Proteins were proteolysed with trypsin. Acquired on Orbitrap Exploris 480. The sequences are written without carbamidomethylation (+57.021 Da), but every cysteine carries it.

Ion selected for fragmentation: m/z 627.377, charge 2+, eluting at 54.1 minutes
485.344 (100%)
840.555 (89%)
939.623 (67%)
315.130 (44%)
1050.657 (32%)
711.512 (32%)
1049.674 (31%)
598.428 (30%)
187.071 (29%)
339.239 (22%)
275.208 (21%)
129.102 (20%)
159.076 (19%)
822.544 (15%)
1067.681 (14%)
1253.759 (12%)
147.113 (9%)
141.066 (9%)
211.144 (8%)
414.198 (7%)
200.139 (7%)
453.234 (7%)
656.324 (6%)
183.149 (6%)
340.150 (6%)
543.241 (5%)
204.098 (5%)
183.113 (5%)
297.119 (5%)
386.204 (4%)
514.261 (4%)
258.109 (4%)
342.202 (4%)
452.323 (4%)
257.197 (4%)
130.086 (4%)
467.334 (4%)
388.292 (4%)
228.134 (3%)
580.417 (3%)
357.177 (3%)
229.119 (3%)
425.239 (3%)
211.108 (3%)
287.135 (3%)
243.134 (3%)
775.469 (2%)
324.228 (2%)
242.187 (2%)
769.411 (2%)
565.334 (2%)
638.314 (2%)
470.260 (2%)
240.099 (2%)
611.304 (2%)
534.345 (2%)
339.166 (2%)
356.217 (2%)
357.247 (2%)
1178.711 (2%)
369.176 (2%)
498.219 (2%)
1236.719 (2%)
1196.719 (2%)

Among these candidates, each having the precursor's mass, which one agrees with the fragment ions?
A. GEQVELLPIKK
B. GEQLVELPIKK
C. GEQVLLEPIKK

(A)
Count the b and y ions that match: 17 for A, 13 for B and 13 for C.

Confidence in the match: 99%
Fragment annotation: y1 = 147.113, y2 = 275.208, y3 = 388.292, y4 = 485.344, y5 = 598.428, y6 = 711.512, y7 = 840.555, y8 = 939.623, y9 = 1067.681, y9++ = 534.345, y10 = 1196.719, b2 = 187.071, b3 = 315.130, b4 = 414.198, b5 = 543.241, b6 = 656.324, b7 = 769.411, y1-H2O = 129.102, y1-NH3 = 130.086, y2-H2O = 257.197, y4-H2O = 467.334, y7-H2O = 822.544, y9-H2O = 1049.674, y9-NH3 = 1050.657, y10-H2O = 1178.711, b3-H2O = 297.119, b6-H2O = 638.314, a2 = 159.076, a3 = 287.135, a4 = 386.204, internal-LP-CO = 183.149, internal-QV-CO = 200.139, internal-VE-H2O = 211.108, internal-LP = 211.144, internal-QV = 228.134, internal-VE = 229.119, internal-EQ-H2O = 240.099, internal-IK = 242.187, internal-EL = 243.134, internal-EQ = 258.109, internal-LLP = 324.228, internal-EQV-H2O = 339.166, internal-PIK = 339.239, internal-VEL = 342.202, internal-ELL = 356.217, internal-EQV = 357.177, internal-LPIK = 452.323, internal-QVEL = 470.260